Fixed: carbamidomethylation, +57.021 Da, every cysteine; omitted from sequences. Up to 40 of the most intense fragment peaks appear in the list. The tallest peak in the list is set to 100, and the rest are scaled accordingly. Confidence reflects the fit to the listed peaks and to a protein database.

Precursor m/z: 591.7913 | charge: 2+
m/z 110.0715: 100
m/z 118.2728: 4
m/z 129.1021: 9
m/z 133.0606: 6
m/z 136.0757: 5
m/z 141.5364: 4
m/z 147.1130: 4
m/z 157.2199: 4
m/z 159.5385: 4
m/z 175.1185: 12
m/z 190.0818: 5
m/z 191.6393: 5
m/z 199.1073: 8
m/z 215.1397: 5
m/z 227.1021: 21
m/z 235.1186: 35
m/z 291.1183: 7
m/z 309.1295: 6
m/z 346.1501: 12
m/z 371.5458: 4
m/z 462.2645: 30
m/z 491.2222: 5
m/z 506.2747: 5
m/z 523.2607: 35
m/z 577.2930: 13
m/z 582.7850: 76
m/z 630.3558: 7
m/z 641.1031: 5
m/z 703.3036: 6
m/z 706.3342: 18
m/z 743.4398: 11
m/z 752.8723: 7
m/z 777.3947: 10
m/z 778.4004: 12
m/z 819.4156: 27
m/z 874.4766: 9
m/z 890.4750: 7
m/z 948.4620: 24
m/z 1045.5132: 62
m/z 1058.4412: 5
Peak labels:
m/z 175.1185: y1
m/z 462.2645: y4
m/z 577.2930: y5
m/z 706.3342: y6
m/z 819.4156: y7
m/z 948.4620: y8
m/z 1045.5132: y9
m/z 523.2607: y9²⁺
m/z 235.1186: b2
m/z 346.1501: b3-H2O
m/z 703.3036: b6-H2O
m/z 582.7850: parent-H2O²⁺
m/z 199.1073: PE-CO internal
m/z 227.1021: PE internal
m/z 110.0715: imm(H)
Peptide matches:
  HPELEDSSLR (0.99)
Mods: none | Theoretical neutral mass: 1181.5677 Da | Backbone bonds with an ion: 7 of 9 | Observed mass: 1181.568 Da | Order not fixed by the main ion series: S7-L9

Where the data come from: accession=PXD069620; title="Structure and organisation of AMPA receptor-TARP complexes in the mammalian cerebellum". The sample was obtained from Sus scrofa domesticus. Native AMPA receptor complexes were purified from pig cerebellar synaptosomes with a GluA4-selective nanobody and analysed by label-free semi-quantitative proteomics to define core subunit and auxiliary subunit (TARP) composition. Triplicate purifications compared digitonin solubilisation, solubilisation with LMNG, and digitonin solubilisation after immunodepletion of GluA2. Experimental condition: material: cerebellar synaptosome AMPA receptor complexes; treatment: GluA4 nanobody (Nb74) pull-down. Peptides were generated by digestion with trypsin. Fragmentation: HCD; instrument: Q Exactive Plus.